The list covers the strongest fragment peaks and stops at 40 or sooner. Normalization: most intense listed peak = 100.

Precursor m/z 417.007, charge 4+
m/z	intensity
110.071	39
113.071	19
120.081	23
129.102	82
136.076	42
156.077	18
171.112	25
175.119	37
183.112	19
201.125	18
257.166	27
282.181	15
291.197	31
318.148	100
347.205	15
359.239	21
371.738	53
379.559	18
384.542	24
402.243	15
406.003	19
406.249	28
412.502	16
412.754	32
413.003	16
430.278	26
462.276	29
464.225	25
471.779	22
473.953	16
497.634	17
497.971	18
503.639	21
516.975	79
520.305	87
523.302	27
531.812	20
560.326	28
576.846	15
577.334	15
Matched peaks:
y10(2+) 520.305
y7(2+) 371.738
y1 175.119
p-NH3(4+) 412.754
b8(2+) 462.276
b10-NH3(2+) 560.326
b4(2+) 257.166
y4 430.278
internal-VA 171.112
y9(2+) 471.779
y3 359.239
b2-H2O 183.112
b10(3+) 379.559
b2 201.125
b14(3+) iso1 497.971
b14(3+) 497.634
p-NH3(4+) iso1 413.003
b13(3+) 473.953
p-H2O(4+) 412.502
internal-IPA 282.181
y10(3+) 347.205
y11(2+) 576.846
What it could be:
1. VTRRIPAEGRVALAR: 0.99
Elemental formula: C71H129N27O19
Theoretical neutral mass: 1663.9958 Da
Bond coverage: 10 of 14
Species: Homo sapiens

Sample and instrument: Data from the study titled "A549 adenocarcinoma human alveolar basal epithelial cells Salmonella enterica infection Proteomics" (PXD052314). Organisms in this study: Escherichia coli and Homo sapiens. The sample: strain: A549; material: cells. These peptides were analyzed without prior protease digestion. For these measurements the instrument was Orbitrap Exploris 480 and fragmentation was done by HCD.